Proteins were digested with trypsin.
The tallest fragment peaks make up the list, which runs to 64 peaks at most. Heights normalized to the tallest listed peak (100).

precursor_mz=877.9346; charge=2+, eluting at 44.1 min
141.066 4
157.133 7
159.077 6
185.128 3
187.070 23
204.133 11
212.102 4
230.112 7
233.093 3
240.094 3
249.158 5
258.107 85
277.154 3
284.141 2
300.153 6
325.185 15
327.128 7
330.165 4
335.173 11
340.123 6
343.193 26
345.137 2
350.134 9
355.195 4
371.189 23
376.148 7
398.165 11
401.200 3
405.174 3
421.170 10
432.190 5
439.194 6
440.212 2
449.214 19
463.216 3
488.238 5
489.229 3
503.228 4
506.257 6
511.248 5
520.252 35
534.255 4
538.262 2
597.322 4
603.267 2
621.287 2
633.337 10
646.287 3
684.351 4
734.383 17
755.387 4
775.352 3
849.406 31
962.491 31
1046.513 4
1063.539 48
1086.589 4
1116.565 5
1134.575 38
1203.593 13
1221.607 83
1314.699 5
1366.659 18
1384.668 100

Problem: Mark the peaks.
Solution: 204.133 = y2+, 335.173 = y3+, 449.214 = y4+, 520.252 = y5+, 633.337 = y6+, 734.383 = y7+, 849.406 = y8+, 962.491 = y9+, 1063.539 = y10+, 1134.575 = y11+, 1221.607 = y12+, 1384.668 = y13+, 187.070 = b2+, 258.107 = b3+, 371.189 = b4+, 534.255 = b5+, 621.287 = b6+, 432.190 = y4-NH3+, 503.228 = y5-NH3+, 1046.513 = y10-NH3+, 1116.565 = y11-H2O+, 1203.593 = y12-H2O+, 1366.659 = y13-H2O+, 240.094 = b3-H2O+, 775.352 = b8-H2O+, 159.077 = a2+, 230.112 = a3+, 343.193 = a4+, 506.257 = a5+, 157.133 = int. AI-CO, 185.128 = int. AI, 249.158 = int. IY-CO, 277.154 = int. IY, 300.153 = int. DAI, 330.165 = int. TLD, 401.200 = int. ATLD, 463.216 = int. DAIY

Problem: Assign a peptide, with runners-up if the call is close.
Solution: ADAIYSATLDTIANMGK
Est. probability: 99%